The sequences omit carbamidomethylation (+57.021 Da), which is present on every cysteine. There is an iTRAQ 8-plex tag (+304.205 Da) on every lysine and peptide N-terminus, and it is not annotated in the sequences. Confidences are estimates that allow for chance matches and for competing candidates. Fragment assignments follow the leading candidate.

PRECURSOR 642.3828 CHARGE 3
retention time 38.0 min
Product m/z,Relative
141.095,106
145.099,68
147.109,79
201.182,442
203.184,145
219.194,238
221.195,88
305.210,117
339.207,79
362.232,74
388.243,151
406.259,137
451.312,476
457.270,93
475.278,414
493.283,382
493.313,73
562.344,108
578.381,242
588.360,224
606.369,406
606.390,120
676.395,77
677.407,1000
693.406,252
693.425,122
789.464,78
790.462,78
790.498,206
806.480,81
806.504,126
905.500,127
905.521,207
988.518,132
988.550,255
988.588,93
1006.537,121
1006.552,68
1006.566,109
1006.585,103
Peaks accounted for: b4 = 677.41 | y1 = 451.31 | b2-H2O = 475.28 | b3 = 606.37 | b2 = 493.28 | b7-H2O = 988.55 | a3 = 578.38 | b3-H2O = 588.36 | b6 = 905.52 | b5 = 790.50 | b1 = 406.26 | y4 = 806.50 | y3 = 693.43 | whole tag = 305.21 | b7 = 1006.57 | y2-NH3 = 562.34 | y4-NH3 13C = 790.46 | y4-NH3 = 789.46 | y3-NH3 = 676.40
Best hit: TSIAIDTIINQK (0.99)
Molecular formula: C71[13C]14H149N21[15N]2O26
Calculated mass: 1924.1455 Da
Precursor error: -9.8 ppm
Matched intensity: 64%
Observed mass: 1924.127 Da
Order not shown by the fragments: N10-Q11

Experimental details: The sample comes from Rattus norvegicus. The sample: strain: Sprague-Dawley; material: whole brain tissue; time: 24 h after surgery; mixed groups: cecal ligation and puncture sepsis and sham surgery. Digestion was done with trypsin. The spectra were recorded on TripleTOF 5600.